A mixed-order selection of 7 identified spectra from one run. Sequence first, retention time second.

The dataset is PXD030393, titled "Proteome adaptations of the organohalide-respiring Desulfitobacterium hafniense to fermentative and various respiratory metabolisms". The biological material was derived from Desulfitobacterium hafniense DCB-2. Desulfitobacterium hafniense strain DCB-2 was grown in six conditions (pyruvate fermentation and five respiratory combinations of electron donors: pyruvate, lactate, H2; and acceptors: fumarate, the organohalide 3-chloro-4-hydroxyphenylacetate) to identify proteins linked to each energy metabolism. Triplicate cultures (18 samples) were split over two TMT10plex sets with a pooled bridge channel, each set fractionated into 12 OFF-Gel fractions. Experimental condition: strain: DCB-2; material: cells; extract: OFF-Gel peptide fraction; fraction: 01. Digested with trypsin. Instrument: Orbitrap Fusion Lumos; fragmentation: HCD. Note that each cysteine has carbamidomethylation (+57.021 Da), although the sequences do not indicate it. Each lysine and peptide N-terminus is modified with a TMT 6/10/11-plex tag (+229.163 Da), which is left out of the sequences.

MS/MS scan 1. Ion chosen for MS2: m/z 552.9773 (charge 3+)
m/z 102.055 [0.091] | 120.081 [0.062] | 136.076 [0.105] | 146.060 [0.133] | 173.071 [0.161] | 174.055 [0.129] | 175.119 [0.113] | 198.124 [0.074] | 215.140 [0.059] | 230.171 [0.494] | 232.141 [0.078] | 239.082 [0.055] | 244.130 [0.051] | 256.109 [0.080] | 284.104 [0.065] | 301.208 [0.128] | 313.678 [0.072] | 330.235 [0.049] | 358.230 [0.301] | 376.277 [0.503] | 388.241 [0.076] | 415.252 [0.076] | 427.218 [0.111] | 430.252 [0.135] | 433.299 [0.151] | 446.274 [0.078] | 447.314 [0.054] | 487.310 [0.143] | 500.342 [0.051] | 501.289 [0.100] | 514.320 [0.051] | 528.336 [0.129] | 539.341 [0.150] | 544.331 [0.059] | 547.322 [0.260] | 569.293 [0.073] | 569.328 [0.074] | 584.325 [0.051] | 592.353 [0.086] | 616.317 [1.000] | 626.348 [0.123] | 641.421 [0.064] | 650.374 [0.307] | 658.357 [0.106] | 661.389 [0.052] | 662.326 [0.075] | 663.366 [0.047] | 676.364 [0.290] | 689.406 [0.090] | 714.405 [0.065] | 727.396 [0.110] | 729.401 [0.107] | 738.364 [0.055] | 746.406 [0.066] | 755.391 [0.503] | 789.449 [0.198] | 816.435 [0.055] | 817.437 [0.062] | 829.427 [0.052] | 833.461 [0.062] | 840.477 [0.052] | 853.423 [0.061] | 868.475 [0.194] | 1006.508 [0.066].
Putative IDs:
#1 QPNGELLETTIGR - 99%
Ions assigned: 175.119 [y1 +R] | 232.141 [y2 +G] | 446.274 [y4 +TI] | 547.322 [y5 +T] | 676.364 [y6 +E] | 789.449 [y7 +L] | 358.230 [b1 +Q] | 569.328 [b3 +PN] | 626.348 [b4 +G] | 755.391 [b5 +E] | 868.475 [b6 +L] | 658.357 [y6-18] | 738.364 [b5-17] | 330.235 [a1] | 727.396 [a5] | 840.477 [a6] | 102.055 [immonium E] | 230.171 [tag ion]
Recorded at 82.7 min

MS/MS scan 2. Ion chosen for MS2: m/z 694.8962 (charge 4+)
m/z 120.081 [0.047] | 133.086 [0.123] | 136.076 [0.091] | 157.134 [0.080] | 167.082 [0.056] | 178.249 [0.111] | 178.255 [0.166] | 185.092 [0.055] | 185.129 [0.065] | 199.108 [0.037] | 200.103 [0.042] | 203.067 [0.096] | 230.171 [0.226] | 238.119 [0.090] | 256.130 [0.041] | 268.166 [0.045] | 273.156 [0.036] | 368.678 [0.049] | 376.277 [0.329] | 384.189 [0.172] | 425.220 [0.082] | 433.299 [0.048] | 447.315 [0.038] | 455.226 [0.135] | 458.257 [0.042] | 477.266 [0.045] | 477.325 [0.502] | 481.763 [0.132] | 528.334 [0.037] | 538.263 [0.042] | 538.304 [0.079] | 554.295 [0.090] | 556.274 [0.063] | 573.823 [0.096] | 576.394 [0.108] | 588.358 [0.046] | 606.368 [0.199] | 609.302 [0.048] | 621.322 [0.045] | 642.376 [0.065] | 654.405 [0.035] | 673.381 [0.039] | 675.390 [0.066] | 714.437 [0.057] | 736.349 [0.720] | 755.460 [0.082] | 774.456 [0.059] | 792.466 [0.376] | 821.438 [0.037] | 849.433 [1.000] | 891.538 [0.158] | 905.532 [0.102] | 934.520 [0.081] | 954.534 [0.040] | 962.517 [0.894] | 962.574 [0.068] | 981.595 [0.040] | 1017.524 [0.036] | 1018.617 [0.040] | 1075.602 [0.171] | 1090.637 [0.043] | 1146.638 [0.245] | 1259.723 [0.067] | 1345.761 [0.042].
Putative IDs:
#1 NNYDLIIAIATPSAQAVVSETK - 99%
Ions assigned: 376.277 [y1 +K] | 477.325 [y2 +T] | 606.368 [y3 +E] | 792.466 [y5 +VS] | 891.538 [y6 +V] | 962.574 [y7 +A] | 1090.637 [y8 +Q] | 1345.761 [y11 +PSA] | 673.381 [y11^2] | 458.257 [b2 +NN] | 621.322 [b3 +Y] | 736.349 [b4 +D] | 849.433 [b5 +L] | 962.517 [b6 +I] | 1075.602 [b7 +I] | 1146.638 [b8 +A] | 1259.723 [b9 +I] | 588.358 [y3-18] | 675.390 [y4-18] | 774.456 [y5-18] | 821.438 [a5] | 934.520 [a6] | 157.134 [internal IA-28] | 167.082 [internal PS-18] | 185.092 [internal PS] | 185.129 [internal IA] | 199.108 [internal TP] | 200.103 [internal AQ] | 238.119 [internal PSA-18] | 256.130 [internal PSA] | 384.189 [internal PSAQ] | 455.226 [internal PSAQA] | 554.295 [internal PSAQAV] | 136.076 [immonium Y] | 230.171 [tag ion]
Recorded at 118.7 min

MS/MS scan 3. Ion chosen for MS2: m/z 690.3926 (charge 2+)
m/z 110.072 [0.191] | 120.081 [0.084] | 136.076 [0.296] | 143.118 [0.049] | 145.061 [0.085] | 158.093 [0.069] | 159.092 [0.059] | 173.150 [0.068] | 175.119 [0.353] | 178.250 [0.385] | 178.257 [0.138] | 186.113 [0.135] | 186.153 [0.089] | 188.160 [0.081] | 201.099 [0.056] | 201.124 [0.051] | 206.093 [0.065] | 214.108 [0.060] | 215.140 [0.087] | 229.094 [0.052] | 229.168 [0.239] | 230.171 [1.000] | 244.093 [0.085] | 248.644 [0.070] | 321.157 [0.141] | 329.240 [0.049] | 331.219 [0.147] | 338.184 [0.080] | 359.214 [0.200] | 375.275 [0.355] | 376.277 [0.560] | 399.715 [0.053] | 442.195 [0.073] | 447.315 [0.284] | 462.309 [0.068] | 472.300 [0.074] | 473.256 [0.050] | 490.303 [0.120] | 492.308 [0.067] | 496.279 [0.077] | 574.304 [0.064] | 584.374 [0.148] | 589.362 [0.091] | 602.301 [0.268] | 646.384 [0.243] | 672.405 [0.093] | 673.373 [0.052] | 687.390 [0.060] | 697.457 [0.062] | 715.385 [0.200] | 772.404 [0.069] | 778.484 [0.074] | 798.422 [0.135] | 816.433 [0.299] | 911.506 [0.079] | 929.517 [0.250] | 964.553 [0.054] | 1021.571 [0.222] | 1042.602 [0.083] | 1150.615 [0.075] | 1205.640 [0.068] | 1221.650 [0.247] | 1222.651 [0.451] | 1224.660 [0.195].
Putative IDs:
#1 EGGELTLLYR - 99%
Ions assigned: 175.119 [y1 +R] | 338.184 [y2 +Y] | 778.484 [y6] | 964.553 [y8 +GE] | 1021.571 [y9 +G] | 359.214 [b1 +E] | 473.256 [b3 +GG] | 602.301 [b4 +E] | 715.385 [b5 +L] | 816.433 [b6 +T] | 929.517 [b7 +L] | 1042.602 [b8 +L] | 158.093 [y1-17] | 321.157 [y2-17] | 798.422 [b6-18] | 911.506 [b7-18] | 331.219 [a1] | 574.304 [a4] | 687.390 [a5] | 244.093 [internal GGE] | 136.076 [immonium Y] | 230.171 [tag ion]
Recorded at 88.9 min

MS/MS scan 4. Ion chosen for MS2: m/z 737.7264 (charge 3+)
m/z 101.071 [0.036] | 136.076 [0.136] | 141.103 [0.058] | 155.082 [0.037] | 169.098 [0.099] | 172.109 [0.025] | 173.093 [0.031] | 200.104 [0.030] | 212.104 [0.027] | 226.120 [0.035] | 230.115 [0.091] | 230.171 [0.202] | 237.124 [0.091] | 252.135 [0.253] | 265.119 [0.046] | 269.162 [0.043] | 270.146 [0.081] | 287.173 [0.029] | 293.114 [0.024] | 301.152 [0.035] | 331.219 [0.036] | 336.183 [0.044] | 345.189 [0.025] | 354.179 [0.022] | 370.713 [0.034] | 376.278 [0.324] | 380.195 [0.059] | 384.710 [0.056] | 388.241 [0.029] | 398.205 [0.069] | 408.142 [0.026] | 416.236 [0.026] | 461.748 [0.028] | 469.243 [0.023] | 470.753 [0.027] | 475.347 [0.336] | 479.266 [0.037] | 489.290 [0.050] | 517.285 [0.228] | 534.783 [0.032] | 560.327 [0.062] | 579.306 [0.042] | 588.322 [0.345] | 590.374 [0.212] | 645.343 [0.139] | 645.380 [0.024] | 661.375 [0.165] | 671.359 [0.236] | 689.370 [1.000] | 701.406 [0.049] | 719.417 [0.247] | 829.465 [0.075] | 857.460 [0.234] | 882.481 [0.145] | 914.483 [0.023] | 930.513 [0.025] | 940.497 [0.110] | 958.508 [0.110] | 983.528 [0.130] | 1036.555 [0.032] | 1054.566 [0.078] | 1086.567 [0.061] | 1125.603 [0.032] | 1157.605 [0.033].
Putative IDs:
#1 TGEATPATQAATYEDVK - 99%
Ions assigned: 376.278 [y1 +K] | 475.347 [y2 +V] | 590.374 [y3 +D] | 719.417 [y4 +E] | 882.481 [y5 +Y] | 983.528 [y6 +T] | 1054.566 [y7 +A] | 1125.603 [y8 +A] | 331.219 [b1 +T] | 388.241 [b2 +G] | 517.285 [b3 +E] | 588.322 [b4 +A] | 689.370 [b5 +T] | 857.460 [b7 +PA] | 958.508 [b8 +T] | 1086.567 [b9 +Q] | 1157.605 [b10 +A] | 701.406 [y4-18] | 1036.555 [y7-18] | 671.359 [b5-18] | 940.497 [b8-18] | 489.290 [a3] | 560.327 [a4] | 661.375 [a5] | 829.465 [a7] | 930.513 [a8] | 141.103 [internal PA-28] | 155.082 [internal AT-18] | 169.098 [internal PA] | 172.109 [internal QA-28] | 173.093 [internal AT] | 200.104 [internal QA] | 212.104 [internal TQ-18] | 230.115 [internal TQ] | 237.124 [internal TY-28] | 252.135 [internal ATP-18] | 265.119 [internal TY] | 270.146 [internal ATP] | 293.114 [internal YE] | 301.152 [internal ATQ] | 398.205 [internal PATQ] | 408.142 [internal YED] | 469.243 [internal PATQA] | 101.071 [immonium Q] | 136.076 [immonium Y] | 230.171 [tag ion]
Recorded at 73.0 min

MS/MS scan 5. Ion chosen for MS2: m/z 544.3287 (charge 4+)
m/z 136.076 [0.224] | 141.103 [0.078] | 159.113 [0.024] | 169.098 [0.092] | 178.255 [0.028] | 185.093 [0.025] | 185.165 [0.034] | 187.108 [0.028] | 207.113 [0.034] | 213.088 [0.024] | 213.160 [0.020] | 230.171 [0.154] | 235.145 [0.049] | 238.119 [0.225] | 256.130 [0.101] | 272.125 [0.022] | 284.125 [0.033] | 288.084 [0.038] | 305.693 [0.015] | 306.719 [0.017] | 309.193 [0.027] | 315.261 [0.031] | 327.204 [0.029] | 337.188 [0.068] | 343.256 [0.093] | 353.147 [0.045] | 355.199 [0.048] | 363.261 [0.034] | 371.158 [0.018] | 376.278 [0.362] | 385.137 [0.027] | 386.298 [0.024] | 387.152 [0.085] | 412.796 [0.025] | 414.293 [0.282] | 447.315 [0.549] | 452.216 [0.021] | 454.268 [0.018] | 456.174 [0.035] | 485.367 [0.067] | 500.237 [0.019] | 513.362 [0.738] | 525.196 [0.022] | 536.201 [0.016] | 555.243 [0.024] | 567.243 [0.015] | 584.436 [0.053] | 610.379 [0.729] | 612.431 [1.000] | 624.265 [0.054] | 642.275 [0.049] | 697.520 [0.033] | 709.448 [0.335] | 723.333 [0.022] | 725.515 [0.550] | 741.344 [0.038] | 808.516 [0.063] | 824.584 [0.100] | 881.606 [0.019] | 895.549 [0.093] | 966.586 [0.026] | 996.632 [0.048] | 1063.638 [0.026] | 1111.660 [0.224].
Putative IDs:
#1 LAVVLVGDDPASVVYAK - 99%
Ions assigned: 376.278 [y1 +K] | 447.315 [y2 +A] | 610.379 [y3 +Y] | 305.693 [y3^2] | 709.448 [y4 +V] | 808.516 [y5 +V] | 895.549 [y6 +S] | 966.586 [y7 +A] | 1063.638 [y8 +P] | 343.256 [b1 +L] | 414.293 [b2 +A] | 513.362 [b3 +V] | 612.431 [b4 +V] | 725.515 [b5 +L] | 824.584 [b6 +V] | 881.606 [b7 +G] | 996.632 [b8 +D] | 1111.660 [b9 +D] | 315.261 [a1] | 386.298 [a2] | 485.367 [a3] | 584.436 [a4] | 697.520 [a5] | 141.103 [internal PA-28] | 159.113 [internal SV-28] | 169.098 [internal PA] | 185.093 [internal DP-28] | 185.165 [internal VL-28] | 187.108 [internal SV] | 213.088 [internal DP] | 213.160 [internal VL] | 238.119 [internal PAS-18] | 256.130 [internal PAS] | 272.125 [internal VGD] | 284.125 [internal DPA] | 288.084 [internal GDD] | 355.199 [internal PASV] | 371.158 [internal DPAS] | 385.137 [internal GDDP] | 387.152 [internal VGDD] | 454.268 [internal PASVV] | 136.076 [immonium Y] | 230.171 [tag ion]
Recorded at 115.7 min

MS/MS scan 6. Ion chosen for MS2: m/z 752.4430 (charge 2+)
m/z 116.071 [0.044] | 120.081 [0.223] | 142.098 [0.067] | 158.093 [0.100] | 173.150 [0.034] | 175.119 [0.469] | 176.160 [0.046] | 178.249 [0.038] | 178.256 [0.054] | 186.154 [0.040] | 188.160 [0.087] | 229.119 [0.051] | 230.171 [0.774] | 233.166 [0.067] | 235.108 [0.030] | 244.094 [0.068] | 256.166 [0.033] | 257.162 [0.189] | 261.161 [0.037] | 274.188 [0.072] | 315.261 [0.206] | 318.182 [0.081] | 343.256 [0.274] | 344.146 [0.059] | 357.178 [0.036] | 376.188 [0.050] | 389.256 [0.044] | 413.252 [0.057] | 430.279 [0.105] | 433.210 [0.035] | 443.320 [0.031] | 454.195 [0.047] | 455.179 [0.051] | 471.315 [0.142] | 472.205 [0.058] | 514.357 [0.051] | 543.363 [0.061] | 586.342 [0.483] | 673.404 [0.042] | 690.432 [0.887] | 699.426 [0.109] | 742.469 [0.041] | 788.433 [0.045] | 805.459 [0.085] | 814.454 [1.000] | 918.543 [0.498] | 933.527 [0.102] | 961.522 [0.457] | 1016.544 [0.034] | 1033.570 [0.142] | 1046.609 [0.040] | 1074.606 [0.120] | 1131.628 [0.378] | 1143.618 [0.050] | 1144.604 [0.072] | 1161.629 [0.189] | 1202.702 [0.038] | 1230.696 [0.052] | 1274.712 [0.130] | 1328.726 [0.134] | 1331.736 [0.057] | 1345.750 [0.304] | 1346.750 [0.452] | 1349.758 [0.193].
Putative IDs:
#1 LQDLDFIGVVR - 99%
Ions assigned: 175.119 [y1 +R] | 274.188 [y2 +V] | 430.279 [y4 +GV] | 543.363 [y5 +I] | 690.432 [y6 +F] | 805.459 [y7 +D] | 918.543 [y8 +L] | 1033.570 [y9 +D] | 1161.629 [y10 +Q] | 343.256 [b1 +L] | 471.315 [b2 +Q] | 586.342 [b3 +D] | 699.426 [b4 +L] | 814.454 [b5 +D] | 961.522 [b6 +F] | 1074.606 [b7 +I] | 1131.628 [b8 +G] | 1230.696 [b9 +V] | 158.093 [y1-17] | 257.162 [y2-17] | 413.252 [y4-17] | 673.404 [y6-17] | 788.433 [y7-17] | 1016.544 [y9-17] | 1143.618 [y10-18] | 1144.604 [y10-17] | 315.261 [a1] | 443.320 [a2] | 933.527 [a6] | 1046.609 [a7] | 1202.702 [a9] | 229.119 [internal DL] | 233.166 [internal FI-28] | 244.094 [internal QD] | 256.166 [internal GVV] | 261.161 [internal FI] | 318.182 [internal FIG] | 344.146 [internal DLD] | 357.178 [internal QDL] | 376.188 [internal LDF] | 433.210 [internal DFIG] | 472.205 [internal QDLD] | 120.081 [immonium F] | 230.171 [tag ion]
Recorded at 111.9 min

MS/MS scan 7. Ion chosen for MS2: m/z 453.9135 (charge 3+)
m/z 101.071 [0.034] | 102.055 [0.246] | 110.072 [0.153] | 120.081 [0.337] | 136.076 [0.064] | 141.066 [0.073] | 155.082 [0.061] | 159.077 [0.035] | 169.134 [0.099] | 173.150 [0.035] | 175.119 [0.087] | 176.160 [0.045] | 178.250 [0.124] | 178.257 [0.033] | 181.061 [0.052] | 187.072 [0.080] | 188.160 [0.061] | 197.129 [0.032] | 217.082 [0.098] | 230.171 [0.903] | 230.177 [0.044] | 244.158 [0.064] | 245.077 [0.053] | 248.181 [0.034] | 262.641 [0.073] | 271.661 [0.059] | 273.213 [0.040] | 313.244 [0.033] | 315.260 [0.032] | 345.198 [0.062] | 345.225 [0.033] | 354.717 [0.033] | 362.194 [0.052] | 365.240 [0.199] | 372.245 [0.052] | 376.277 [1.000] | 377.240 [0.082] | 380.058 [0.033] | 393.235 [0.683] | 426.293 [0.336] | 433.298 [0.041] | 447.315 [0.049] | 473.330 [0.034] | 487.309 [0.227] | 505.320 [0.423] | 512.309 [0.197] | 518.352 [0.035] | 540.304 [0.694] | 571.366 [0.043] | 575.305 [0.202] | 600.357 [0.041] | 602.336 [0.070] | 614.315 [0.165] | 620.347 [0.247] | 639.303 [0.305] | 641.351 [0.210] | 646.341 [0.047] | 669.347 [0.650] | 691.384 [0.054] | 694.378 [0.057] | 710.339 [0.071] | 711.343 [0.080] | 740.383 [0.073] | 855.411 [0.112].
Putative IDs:
#1 YFEADEK - 99%
Ions assigned: 376.277 [y1 +K] | 505.320 [y2 +E] | 620.347 [y3 +D] | 691.384 [y4 +A] | 393.235 [b1 +Y] | 540.304 [b2 +F] | 669.347 [b3 +E] | 740.383 [b4 +A] | 855.411 [b5 +D] | 487.309 [y2-18] | 244.158 [y2-18^2] | 602.336 [y3-18] | 365.240 [a1] | 512.309 [a2] | 641.351 [a3] | 159.077 [internal AD-28] | 187.072 [internal AD] | 217.082 [internal DE-28] | 245.077 [internal DE] | 102.055 [immonium E] | 120.081 [immonium F] | 136.076 [immonium Y] | 230.171 [tag ion]
Recorded at 73.3 min